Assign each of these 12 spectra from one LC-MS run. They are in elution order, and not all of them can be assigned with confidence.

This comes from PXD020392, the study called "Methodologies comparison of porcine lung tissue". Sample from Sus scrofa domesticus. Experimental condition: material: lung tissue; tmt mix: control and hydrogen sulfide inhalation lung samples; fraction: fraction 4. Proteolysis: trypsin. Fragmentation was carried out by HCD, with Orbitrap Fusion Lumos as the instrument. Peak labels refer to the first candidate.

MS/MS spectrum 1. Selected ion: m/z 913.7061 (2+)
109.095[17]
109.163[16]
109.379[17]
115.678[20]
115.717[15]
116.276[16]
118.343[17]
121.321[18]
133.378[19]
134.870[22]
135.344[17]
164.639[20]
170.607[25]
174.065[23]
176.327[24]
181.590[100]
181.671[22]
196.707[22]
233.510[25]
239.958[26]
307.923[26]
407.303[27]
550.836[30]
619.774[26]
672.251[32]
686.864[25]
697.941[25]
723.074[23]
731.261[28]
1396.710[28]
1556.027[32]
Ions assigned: -
Best hit: none found

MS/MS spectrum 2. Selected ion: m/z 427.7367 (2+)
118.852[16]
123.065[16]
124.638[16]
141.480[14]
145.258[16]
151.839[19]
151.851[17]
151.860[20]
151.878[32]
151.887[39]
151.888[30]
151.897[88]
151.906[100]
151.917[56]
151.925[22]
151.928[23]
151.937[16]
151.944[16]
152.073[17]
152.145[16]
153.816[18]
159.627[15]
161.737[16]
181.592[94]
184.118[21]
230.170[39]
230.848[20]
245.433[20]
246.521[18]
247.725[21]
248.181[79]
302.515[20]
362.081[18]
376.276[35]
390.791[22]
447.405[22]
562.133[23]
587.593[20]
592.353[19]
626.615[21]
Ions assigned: -
Best hit: no confident match

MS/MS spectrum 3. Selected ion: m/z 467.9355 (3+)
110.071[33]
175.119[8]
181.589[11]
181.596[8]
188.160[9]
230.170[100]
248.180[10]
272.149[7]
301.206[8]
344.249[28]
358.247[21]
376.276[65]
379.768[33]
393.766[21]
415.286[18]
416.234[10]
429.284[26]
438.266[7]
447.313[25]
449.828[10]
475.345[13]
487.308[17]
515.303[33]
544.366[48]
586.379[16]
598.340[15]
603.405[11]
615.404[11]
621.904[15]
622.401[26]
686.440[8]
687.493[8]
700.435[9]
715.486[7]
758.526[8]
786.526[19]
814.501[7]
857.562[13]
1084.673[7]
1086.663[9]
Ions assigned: imm H = 110.071; whole tag = 230.170; y1 = 376.276; b2 = 416.234; y2 = 475.345; a3 = 487.308; b3 = 515.303; y3-NH3 = 586.379; b4-CH4SO = 598.340; y3 = 603.405
Best hit: (tmt)-EGVM(ox)HQVK(tmt) (prob. 75%); alternatively something else (prob. 25%)
Likely also present: (tmt)-K(tmt)GAAAPAK(tmt), charge 3, m/z 467.64; its peaks: y2 = 447.313; y3 = 544.366; y4 = 615.404; y5 = 686.440; b3 = 715.486; b4 = 786.526; y7 = 814.501; b5 = 857.562

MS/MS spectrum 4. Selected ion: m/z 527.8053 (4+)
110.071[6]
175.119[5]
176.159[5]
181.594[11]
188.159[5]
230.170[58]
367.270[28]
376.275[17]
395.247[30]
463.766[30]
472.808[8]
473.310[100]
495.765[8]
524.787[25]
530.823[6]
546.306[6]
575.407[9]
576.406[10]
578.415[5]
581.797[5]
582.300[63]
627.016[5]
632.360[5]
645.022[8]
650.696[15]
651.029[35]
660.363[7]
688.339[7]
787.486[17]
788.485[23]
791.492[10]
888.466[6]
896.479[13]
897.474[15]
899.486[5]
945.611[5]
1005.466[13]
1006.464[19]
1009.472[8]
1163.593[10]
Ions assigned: -
Best hit: unknown

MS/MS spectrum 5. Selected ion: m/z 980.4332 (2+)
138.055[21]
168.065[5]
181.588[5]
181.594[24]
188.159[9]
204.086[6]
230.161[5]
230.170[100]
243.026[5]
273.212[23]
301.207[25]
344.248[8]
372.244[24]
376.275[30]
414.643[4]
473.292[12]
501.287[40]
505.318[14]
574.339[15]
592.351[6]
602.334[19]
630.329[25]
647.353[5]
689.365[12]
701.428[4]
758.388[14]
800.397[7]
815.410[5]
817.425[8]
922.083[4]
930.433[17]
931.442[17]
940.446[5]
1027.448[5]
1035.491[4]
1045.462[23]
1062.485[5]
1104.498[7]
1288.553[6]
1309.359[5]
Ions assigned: -
Best hit: not identified

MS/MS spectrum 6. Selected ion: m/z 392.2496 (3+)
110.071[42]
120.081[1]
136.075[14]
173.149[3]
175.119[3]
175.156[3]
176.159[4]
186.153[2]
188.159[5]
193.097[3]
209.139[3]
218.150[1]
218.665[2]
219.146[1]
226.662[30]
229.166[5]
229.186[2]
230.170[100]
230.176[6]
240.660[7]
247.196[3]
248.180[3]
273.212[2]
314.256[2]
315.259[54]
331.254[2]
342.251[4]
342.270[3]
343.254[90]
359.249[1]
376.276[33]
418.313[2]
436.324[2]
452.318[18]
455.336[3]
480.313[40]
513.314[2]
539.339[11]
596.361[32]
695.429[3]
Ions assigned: -
Best hit: no confident match

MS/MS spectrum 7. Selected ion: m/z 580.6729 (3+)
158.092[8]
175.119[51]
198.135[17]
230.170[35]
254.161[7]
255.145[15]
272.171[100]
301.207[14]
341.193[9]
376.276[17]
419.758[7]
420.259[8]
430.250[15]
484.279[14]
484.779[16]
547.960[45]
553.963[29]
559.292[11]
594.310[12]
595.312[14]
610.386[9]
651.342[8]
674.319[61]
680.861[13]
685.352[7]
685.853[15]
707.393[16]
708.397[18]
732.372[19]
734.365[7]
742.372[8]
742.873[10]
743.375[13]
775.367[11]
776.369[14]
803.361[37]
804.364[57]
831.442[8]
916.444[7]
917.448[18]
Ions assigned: whole tag = 230.170; y1 = 376.276; y3 = 610.386; b5 = 732.372; b6 = 831.442
Best hit: (tmt)-TSQGEVISVPHK(tmt) (prob. 45%); alternatively something else (prob. 55%)

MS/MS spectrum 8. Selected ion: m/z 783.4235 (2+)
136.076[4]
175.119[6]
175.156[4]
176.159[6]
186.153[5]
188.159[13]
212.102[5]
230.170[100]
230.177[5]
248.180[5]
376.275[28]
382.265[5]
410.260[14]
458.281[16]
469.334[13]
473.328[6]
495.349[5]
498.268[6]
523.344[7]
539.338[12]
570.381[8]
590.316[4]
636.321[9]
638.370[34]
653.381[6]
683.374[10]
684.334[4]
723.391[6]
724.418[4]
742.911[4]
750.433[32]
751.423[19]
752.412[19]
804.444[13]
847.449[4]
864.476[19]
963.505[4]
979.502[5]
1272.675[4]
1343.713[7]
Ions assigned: -
Best hit: unknown

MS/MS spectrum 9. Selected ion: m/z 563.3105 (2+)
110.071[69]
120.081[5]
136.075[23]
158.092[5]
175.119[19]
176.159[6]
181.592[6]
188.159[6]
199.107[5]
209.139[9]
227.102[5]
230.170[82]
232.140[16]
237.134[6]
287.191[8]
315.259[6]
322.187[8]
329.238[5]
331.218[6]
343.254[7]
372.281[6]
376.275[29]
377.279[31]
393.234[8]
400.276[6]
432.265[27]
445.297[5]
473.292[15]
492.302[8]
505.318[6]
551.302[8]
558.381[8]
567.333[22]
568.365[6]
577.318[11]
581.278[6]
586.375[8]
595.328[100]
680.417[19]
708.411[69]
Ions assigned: -
Best hit: no reliable match

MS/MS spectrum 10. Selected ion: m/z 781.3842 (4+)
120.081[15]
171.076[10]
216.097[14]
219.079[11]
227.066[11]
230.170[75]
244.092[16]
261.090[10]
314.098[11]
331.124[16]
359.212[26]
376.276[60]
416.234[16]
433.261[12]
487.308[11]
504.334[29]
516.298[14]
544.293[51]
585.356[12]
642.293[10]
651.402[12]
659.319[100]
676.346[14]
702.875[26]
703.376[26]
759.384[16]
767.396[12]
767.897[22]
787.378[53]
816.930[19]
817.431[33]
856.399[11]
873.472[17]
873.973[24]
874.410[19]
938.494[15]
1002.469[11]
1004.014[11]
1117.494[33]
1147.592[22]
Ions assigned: int(QS) = 216.097; whole tag = 230.170; int(QD) = 244.092; int(DQS) = 331.124; b1 = 359.212; y1 = 376.276; b2 = 416.234; y2-NH3 = 487.308; y2 = 504.334; a3 = 516.298; b3 = 544.293; b4-NH3 = 642.293; b4 = 659.319; a5 = 759.384; b5 = 787.378; b6-H2O = 856.399; b6 = 874.410; b7 = 1002.469; b8 = 1117.494
Best hit: (tmt)-EGQDQSQDM(ox)ELVETRPSGDGTLQK(tmt) (prob. 90%)
Modified residues: a TMT 6/10/11-plex tag on the N-terminus, oxidation on M9 and a TMT 6/10/11-plex tag on K24
Monoisotopic mass: 3121.5239 Da
Precursor error: -5.2 ppm
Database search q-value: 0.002
Protein match: MHC class I antigen (SLA-1, A0A9E8Z2G2)
Residues: 241-264

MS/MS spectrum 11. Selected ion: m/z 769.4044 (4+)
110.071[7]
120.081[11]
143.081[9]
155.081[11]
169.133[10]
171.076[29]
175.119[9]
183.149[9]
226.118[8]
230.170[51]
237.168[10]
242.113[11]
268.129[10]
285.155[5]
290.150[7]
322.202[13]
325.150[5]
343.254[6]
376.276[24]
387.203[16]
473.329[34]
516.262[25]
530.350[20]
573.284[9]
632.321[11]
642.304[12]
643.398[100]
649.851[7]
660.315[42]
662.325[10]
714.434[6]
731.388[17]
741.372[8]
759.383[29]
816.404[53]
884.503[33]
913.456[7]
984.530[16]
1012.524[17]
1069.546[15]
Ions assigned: -
Best hit: not identified

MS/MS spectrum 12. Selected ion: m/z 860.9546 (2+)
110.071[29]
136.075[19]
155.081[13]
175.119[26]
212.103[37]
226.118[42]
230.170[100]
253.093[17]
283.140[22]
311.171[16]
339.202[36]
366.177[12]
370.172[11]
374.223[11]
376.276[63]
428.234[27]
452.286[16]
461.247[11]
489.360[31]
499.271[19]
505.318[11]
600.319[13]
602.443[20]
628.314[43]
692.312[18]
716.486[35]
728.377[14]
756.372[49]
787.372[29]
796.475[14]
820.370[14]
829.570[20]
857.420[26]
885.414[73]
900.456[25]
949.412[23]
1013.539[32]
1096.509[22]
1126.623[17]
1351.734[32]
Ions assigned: -
Best hit: none found
Part of the spectrum fits: (tmt)-M(ox)DAEQEPNVQLDHLNLLK(tmt), charge 3, m/z 861.13; its peaks: y1 = 376.276; y2 = 489.360; y3 = 602.443; b4 = 692.312; y4 = 716.486; b5 = 820.370; y5 = 829.570; b6 = 949.412